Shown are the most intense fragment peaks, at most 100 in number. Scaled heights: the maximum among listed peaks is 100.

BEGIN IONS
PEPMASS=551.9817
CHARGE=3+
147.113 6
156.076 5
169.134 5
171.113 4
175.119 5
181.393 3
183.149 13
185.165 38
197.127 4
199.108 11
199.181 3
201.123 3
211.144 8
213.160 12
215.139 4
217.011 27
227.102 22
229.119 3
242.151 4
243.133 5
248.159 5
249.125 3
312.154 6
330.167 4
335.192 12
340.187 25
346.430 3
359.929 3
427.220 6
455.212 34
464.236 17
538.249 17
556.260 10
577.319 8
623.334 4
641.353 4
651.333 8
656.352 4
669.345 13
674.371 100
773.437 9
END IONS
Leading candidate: LVPELDTIVPLESTK (confidence 99%)
Modifications: none; Elemental formula: C75H128N16O25; Calculated mass: 1652.9237 Da; Mass error: -0.2 ppm; Bond coverage: 8 of 14; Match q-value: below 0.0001; From protein: Propionyl-CoA carboxylase beta chain, mitochondrial (PCCB, P05166); Protein positions: 298-312; Observed mass: 1652.923 Da; Residues whose order the peaks leave open: L1-V2, P3-I8
Explained peaks: y1 147.11; internal VP-CO 169.13; internal PL-CO 183.15; a2 185.17; internal VP 197.13; internal PE-CO 199.11; internal LD-CO 201.12; internal PL 211.14; b2 213.16; internal TI 215.14; internal PE 227.10; internal LD 229.12; internal EL 243.13; y2 248.16; internal LDT-H2O 312.15; internal LDT 330.17; y3 335.19; internal PEL 340.19; internal PLES 427.22; internal PELD 455.21; y4 464.24; internal PELDT 556.26; y5 577.32; internal PELDTI 669.35; y6 674.37; y7 773.44

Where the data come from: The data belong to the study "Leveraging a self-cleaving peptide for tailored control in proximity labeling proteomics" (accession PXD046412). The sample was sourced from Homo sapiens. Digestion was done with trypsin. Measured on Q Exactive HF. Fragment peaks have been charge-reduced to 1+ wherever their charge could be determined.